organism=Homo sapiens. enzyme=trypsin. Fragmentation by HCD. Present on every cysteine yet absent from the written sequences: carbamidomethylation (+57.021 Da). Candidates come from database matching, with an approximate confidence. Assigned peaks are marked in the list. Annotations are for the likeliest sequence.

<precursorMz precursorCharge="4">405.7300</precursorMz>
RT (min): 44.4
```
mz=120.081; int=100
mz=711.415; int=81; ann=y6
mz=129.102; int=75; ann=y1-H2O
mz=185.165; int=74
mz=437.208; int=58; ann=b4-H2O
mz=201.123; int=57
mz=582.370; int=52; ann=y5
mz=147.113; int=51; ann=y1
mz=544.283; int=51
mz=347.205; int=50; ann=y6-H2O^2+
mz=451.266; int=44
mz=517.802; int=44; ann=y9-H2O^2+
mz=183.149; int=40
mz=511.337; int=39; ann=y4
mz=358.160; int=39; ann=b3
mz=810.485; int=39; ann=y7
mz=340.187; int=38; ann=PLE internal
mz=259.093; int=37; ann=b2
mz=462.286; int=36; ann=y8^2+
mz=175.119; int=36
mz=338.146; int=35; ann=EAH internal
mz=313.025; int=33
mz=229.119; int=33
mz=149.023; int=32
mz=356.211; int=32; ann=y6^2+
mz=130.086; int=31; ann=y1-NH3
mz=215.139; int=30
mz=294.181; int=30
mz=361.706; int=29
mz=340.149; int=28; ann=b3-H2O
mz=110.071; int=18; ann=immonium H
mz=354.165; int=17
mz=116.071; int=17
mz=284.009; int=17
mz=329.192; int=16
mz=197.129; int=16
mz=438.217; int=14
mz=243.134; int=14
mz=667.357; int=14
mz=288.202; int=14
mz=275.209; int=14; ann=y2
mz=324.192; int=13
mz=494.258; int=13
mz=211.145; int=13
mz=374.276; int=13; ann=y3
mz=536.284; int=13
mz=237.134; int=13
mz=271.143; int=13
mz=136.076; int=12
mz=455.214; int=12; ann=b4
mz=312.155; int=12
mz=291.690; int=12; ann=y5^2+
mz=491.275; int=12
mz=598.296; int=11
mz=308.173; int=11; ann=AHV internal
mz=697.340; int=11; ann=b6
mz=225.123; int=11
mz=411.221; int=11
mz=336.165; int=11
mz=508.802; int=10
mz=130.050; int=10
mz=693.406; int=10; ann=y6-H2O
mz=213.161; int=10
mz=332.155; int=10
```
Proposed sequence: EEVPLELVEAHVKK
Confidence: 99%
Close rivals: nothing close
PTMs: none | Formula: C73H122N18O23 | Precursor error: -1.3 ppm | Protein match: SWI/SNF complex subunit SMARCC1 (SMARCC1, Q92922) | Residues: 727-740 | Neutral mass: 1618.891 Da